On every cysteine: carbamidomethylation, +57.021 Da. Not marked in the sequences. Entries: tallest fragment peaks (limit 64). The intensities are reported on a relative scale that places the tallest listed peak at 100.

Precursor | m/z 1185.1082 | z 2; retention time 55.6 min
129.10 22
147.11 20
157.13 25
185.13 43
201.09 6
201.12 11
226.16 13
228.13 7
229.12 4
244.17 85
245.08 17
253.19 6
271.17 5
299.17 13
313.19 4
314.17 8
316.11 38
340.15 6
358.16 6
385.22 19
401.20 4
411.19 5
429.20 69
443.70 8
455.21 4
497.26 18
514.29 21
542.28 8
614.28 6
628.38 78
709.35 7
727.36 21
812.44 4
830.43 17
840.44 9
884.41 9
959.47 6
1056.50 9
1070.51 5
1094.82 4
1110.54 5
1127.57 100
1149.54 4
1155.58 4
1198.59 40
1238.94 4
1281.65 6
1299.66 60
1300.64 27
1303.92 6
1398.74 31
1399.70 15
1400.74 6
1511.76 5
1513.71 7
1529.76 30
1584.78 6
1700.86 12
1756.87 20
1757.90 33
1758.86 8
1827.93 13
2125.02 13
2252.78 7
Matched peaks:
- y1-H2O, 129.10
- y1, 147.11
- a2, 157.13
- b2, 185.13
- internal AE, 201.09
- internal VT, 201.12
- y2-H2O, 226.16
- internal GGL, 228.13
- internal DI, 229.12
- y2, 244.17
- internal ED, 245.08
- internal IAGG, 299.17
- b3, 314.17
- internal AED, 316.11
- internal EDI-H2O, 340.15
- internal EDI, 358.16
- internal DLR, 385.22
- a4, 401.20
- b4-H2O, 411.19
- b4, 429.20
- a5, 514.29
- b5, 542.28
- y5, 628.38
- b8-H2O, 709.35
- b8, 727.36
- y7-H2O, 812.44
- y7, 830.43
- b9, 840.44
- y8, 959.47
- y10-NH3, 1110.54
- y10, 1127.57
- y11, 1198.59
- y12-H2O, 1281.65
- y12, 1299.66
- y13, 1398.74
- y14-H2O, 1511.76
- y14, 1529.76
- y17, 1756.87
- y18, 1827.93
Top candidate: LAEDIAGGLMVTAPAESDLRDPK, 99%
Molecular formula: C101H169N27O36S; Precursor mass error: +3.1 ppm; Share of listed intensity explained: 80%; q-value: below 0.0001; From protein: 4-hydroxybutyryl-CoA dehydratase/vinylacetyl-CoA-Delta-isomerase (HMPREF9195_01869, A0AA87NQI7)

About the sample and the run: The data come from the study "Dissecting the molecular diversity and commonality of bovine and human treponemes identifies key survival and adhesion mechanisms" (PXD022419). The proteins were cleaved with trypsin. MS used: Q Exactive.